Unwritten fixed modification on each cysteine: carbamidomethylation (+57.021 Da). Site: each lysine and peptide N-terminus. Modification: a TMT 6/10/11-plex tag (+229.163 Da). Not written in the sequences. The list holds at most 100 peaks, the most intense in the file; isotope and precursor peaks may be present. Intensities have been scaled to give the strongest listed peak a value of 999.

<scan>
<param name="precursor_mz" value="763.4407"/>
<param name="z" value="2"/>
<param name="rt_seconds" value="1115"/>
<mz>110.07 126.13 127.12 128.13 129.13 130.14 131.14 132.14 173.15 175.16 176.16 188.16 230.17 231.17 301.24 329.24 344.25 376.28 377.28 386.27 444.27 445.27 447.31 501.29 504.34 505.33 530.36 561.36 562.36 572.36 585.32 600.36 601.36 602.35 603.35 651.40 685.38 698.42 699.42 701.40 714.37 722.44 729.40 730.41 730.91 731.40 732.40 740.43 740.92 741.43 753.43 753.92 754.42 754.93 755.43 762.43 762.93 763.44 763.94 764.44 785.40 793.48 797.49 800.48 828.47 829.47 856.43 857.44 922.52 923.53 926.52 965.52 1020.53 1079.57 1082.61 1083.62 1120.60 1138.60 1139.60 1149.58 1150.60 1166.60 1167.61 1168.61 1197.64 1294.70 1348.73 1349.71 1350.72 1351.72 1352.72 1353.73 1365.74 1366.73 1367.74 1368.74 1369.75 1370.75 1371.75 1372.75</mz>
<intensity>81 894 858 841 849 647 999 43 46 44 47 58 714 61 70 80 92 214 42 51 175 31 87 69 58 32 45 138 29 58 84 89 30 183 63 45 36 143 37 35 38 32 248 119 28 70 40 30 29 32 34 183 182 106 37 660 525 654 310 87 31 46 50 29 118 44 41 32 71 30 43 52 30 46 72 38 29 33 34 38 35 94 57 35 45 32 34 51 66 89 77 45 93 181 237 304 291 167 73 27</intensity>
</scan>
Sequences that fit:
1. VDGVEVHNAK: 0.99
Elemental formula: C61[13C]8H114N16[15N]2O20
Calculated mass: 1524.8666 Da
Precursor mass error: +0.2 ppm
Matched intensity: 63%
Backbone bonds with an ion: 9 of 9
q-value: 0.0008
Measured neutral mass: 1524.867 Da
Termini: one end was not made by the enzyme
Interpreted peaks: 110.07 imm. H | 126.13 reporter ion | 127.12 reporter ion | 128.13 reporter ion | 129.13 reporter ion | 130.14 reporter ion | 131.14 reporter ion | 132.14 reporter ion isotope | 230.17 whole tag | 231.17 whole tag isotope | 301.24 a1 | 329.24 b1 | 376.28 y1 | 377.28 y1 isotope | 444.27 b2 | 445.27 b2 isotope | 447.31 y2 | 501.29 b3 | 561.36 y3 | 562.36 y3 isotope | 572.36 a4 | 600.36 b4 | 601.36 b4 isotope | 698.42 y4 | 699.42 y4 isotope | 701.40 a5 | 729.40 b5 | 763.44 p++ | 763.94 p++ isotope | 764.44 p++ 2nd isotope | 797.49 y5 | 800.48 a6 | 828.47 b6 | 829.47 b6 isotope | 926.52 y6 | 965.52 b7 | 1079.57 b8 | 1082.61 y8 | 1083.62 y8 isotope | 1197.64 y9

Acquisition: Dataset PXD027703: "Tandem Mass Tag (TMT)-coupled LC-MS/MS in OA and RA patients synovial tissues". Sample organism: Homo sapiens. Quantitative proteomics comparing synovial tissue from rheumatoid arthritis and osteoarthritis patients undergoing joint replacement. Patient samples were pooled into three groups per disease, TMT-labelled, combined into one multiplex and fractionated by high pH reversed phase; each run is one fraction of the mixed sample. Conditions of this sample: run type: fraction series; material: synovial tissue; mixed groups: rheumatoid arthritis pools and osteoarthritis pools; extract: high pH reversed-phase peptide fraction. Protease used: trypsin. Instrument: Q Exactive (fragmentation by HCD).